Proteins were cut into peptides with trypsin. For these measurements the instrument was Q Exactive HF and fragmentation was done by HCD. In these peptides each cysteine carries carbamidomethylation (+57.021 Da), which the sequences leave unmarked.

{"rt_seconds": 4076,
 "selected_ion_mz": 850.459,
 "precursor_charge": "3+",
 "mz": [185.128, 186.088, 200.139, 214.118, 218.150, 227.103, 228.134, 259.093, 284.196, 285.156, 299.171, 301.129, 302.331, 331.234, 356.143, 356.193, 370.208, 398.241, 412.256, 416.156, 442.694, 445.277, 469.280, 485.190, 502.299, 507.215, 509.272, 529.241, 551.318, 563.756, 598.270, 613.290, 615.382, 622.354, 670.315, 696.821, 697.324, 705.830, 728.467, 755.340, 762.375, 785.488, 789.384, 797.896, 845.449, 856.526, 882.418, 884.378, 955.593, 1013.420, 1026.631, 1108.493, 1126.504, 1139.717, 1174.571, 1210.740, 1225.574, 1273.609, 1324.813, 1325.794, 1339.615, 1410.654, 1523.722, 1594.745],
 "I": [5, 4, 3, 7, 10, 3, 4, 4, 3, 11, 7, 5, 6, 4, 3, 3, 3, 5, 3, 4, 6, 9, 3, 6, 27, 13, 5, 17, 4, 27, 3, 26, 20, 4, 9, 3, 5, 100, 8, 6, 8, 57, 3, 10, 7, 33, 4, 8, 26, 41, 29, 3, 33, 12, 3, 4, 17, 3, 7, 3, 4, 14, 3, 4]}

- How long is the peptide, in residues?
  24 residues in total.

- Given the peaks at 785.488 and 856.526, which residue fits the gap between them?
  A residue mass of 71.037, that of alanine (A), matches the observed gap of 71.038.

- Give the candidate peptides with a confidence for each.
  1. HYDLPEEELVNALAVAGIIGNIAK, near certain

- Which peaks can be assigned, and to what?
  705.83 b12++, 785.49 y8, 1013.42 b8, 856.53 y9, 1126.50 b9, 1026.63 y11, 563.76 b9++, 502.30 y5, 613.29 b10++, 955.59 y10, 615.38 y6, 529.24 b4, 1225.57 b10, 1410.65 b12, 507.22 b8++, 1139.72 y12, 285.16 internal VNA, 218.15 y2, 797.90 b14++, 670.32 b11++, 445.28 y4, 884.38 b7, 728.47 y7, 762.38 b13++, 299.17 internal NAL, 214.12 internal VN, 442.69 b7++, 755.34 b6, 485.19 internal PEEE, 185.13 internal AL, 697.32 b12-NH3++, 301.13 b2, 398.24 internal LVNA, 1339.62 b11, 259.09 internal EE, 186.09 internal NA, 228.13 internal NI, 416.16 b3, 331.23 y3, 356.19 internal GNIA, 356.14 internal PEE, 370.21 internal NALA, 598.27 internal PEEEL, 1108.49 b9-H2O, 696.82 b12-H2O++, 284.20 internal LAV, 227.10 internal PE, 200.14 y2-H2O, 789.38 b14-NH3++

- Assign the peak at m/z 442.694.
  m/z 442.694, ion b7++, the first 7 residues (HYDLPEE), charge 2+.

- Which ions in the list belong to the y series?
  y2, y3, y4, y5, y6, y7, y8, y9, y10, y11 and y12.

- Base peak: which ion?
  The ion at m/z 705.830 is b12++, corresponding to the first 12 residues (HYDLPEEELVNA), charge 2+.